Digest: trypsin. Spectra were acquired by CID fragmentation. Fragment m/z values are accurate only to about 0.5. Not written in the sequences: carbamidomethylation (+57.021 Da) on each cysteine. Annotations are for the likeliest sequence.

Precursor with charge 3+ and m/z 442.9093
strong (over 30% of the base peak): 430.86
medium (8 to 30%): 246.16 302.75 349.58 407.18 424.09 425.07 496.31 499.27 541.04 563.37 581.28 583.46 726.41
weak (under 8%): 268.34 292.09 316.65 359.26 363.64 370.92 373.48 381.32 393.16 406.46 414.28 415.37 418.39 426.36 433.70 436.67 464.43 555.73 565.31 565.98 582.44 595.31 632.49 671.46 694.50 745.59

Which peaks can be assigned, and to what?
268.34 -> y2 +IK(+8), 381.32 -> y3 +L, 496.31 -> y4 +D, 583.46 -> y5 +S, 430.86 -> y7 2+ +DY, 499.27 -> y8 2+ +K(+8), 581.28 -> b5, 563.37 -> b5-H2O, 726.41 -> b6-H2O, 407.18 -> b7-H2O 2+, 582.44 -> b5 isotope

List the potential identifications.
ESLK(+8)DYSDLIK(+8)
Chance of being right: 0.99

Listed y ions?
y2, y3, y4, y5, y7 and y8.

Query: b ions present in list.
b5.

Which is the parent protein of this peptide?
N-acetylmuramoyl-L-alanine amidase domain protein (NWMN_2543, A0A0H3KJ61), residues 407 to 417.

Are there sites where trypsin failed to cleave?
The peptide contains none.